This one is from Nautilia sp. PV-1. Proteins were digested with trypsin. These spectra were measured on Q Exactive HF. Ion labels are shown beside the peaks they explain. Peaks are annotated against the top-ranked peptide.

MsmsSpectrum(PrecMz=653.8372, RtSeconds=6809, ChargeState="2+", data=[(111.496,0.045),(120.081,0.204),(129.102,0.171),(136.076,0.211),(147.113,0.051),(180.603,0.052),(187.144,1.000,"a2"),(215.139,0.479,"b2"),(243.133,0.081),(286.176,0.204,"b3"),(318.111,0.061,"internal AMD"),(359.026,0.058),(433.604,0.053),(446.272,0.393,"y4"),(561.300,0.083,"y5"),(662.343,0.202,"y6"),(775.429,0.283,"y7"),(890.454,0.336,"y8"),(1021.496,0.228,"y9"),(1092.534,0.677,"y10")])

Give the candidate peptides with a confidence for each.
TIAMDLTDGLTR (prob. 0.99)

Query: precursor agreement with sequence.
m/z calculated: 653.8372. Resulting error: 0.0 ppm.

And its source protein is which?
ATP synthase subunit beta (atpD, B9L7Y7, Nautilia profundicola), residues 56 to 67.